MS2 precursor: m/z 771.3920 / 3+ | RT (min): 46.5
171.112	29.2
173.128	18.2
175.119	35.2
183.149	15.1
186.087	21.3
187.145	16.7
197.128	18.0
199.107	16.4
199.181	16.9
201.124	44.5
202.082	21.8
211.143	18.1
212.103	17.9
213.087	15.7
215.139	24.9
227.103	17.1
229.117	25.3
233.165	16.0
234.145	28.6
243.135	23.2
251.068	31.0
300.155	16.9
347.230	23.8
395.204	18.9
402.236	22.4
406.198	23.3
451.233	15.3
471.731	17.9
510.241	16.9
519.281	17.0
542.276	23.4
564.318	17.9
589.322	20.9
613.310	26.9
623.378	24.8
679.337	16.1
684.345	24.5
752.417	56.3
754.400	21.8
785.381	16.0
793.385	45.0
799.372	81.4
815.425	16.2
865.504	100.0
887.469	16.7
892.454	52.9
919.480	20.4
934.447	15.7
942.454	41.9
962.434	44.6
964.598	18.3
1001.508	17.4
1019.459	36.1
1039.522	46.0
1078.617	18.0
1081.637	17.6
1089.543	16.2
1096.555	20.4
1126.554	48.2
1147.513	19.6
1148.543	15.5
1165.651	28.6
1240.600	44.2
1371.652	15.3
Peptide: SGIHFAADYGQSNVIEYLLSK
How sure: 50%
Also possible: SGIHFAADYGQSNVIEYLISK (50%)
Neutral mass: 2311.154 Da
Fragment assignments (top candidate):
y2	234.145
y3	347.230
y5	623.378
y6	752.417
y7	865.504
y9	1078.617
y10	1165.651
b4	395.204
b5	542.276
b6	613.310
b7	684.345
b8	799.372
b9	962.434
b10	1019.459
b10^2	510.241
b11	1147.513
a9	934.447
int. IEY	406.198
int. IEYL	519.281

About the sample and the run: Derived from Pocillopora acuta. Sample conditions: material: whole larvae (pool of 10); time: planula larva. Cleaved with trypsin. Instrument: Q Exactive HF; fragmentation: HCD.